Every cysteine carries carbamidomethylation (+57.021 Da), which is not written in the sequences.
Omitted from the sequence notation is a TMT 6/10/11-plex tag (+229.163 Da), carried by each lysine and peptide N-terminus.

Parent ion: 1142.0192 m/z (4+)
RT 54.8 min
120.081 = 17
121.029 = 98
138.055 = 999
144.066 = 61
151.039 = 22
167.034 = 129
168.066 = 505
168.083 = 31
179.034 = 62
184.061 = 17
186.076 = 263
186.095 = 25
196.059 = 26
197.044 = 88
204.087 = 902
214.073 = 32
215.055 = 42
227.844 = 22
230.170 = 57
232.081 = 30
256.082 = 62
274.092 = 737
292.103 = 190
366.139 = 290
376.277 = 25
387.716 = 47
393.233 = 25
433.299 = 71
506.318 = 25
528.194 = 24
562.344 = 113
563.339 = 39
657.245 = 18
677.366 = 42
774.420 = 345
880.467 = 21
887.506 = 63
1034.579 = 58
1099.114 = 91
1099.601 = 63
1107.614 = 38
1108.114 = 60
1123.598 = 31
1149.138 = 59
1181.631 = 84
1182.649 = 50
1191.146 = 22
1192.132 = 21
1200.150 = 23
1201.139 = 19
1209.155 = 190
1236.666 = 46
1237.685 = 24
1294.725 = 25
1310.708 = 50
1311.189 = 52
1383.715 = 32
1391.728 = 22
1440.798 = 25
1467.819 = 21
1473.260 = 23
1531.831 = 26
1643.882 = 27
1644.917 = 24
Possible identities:
1. YLGNATAIFFLPDEGK carrying about 2351 Da of N-glycan of unsettled composition (prob. 0.90)
Measured neutral mass: 4564.048 Da
Peak assignments:
m/z 120.081: F immonium
m/z 138.055: HexNAc fragment
m/z 144.066: HexNAc fragment
m/z 168.066: HexNAc-2H2O
m/z 186.076: HexNAc-H2O
m/z 204.087: HexNAc
m/z 230.170: whole tag
m/z 366.139: HexHexNAc
m/z 376.277: y1
m/z 387.716: y5 2+
m/z 393.233: b1
m/z 433.299: y2
m/z 506.318: b2
m/z 528.194: Hex2HexNAc
m/z 562.344: y3
m/z 563.339: b3
m/z 677.366: y4
m/z 774.420: y5
m/z 887.506: y6
m/z 1034.579: y7
m/z 1107.614: Y0 2+
m/z 1108.114: Y0 2+ M+1
m/z 1181.631: y8
m/z 1209.155: Y1 2+
m/z 1294.725: y9
m/z 1310.708: b10-NH3
m/z 1391.728: Y3 2+
m/z 1440.798: b11

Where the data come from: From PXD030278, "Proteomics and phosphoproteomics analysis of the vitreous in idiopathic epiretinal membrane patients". This sample is of Homo sapiens origin. The protease used was trypsin. Acquisition: HCD on Orbitrap Exploris 480.